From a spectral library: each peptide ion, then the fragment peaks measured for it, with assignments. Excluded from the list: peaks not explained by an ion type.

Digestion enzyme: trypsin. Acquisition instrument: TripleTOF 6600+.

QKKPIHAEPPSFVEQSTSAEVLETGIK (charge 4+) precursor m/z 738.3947
120.076	21	b2-H2O++
129.102	9	y1-H2O+
147.113	7	y1+
201.085	9	AE internal
240.138	7	b2-NH3+
258.109	18	EQ internal
288.120	7	SAE internal
317.221	7	y3+
418.264	22	y4+
528.281	13	PPSFV internal
529.297	24	y5-H2O+
547.314	30	y5+
548.283	16	PIHAE internal
660.389	58	y6+
672.362	20	b12-NH3++
721.409	33	b13-H2O++
759.460	54	y7+
858.953	13	b15++
888.507	82	y8+
893.478	9	b16-H2O++
902.471	9	b16++
915.522	13	b8-NH3+
959.541	66	y9+
1046.572	100	y10+
1096.538	9	b20++
1147.620	52	y11+
1195.652	9	b11-H2O+
1213.668	13	b11+
1216.660	4	y12-H2O+
1234.653	67	y12+
1342.719	24	b12-H2O+
1360.731	84	b12+
1442.772	36	b13-NH3+
1459.805	64	b13+
1491.734	7	y14+
1570.817	33	b14-H2O+
1588.839	33	b14+
1699.896	5	b15-NH3+
Probability correct: 0.99

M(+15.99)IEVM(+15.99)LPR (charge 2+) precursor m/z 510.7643
175.118	7	y1+
233.133	42	a2+
261.124	22	b2+
272.175	9	y2+
326.173	7	b3-CH4SO+
385.252	9	y3+
390.167	16	b3+
489.246	11	b4+
532.294	11	y4+
631.360	45	y5+
696.405	13	y6-CH4SO+
742.391	11	y6-H2O+
760.406	100	y6+
873.479	11	y7+
1020.519	49	precursor+
Probability correct: 0.99

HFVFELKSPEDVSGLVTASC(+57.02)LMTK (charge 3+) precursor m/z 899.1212
129.101	9	y1-H2O+
248.162	21	y2+
257.139	20	a2+
285.132	60	b2+
359.154	13	DVSG internal
366.187	16	b3-H2O+
384.198	9	b3+
528.228	9	PEDVS internal
607.821	13	b10++
656.325	13	b11-H2O++
714.858	30	b12++
739.346	17	y6+
758.372	17	b13++
810.380	26	y7+
834.932	13	b15-NH3++
843.423	21	b15++
911.420	100	y8+
988.524	13	b8+
1010.502	47	y9+
1156.594	9	y21++
1180.618	39	y11+
1206.117	17	y22++
1267.656	30	y12+
1279.668	9	y23++
1329.660	13	b11+
1366.706	21	y13+
1784.915	13	b16+
2695.336	52	precursor+
Probability correct: 0.99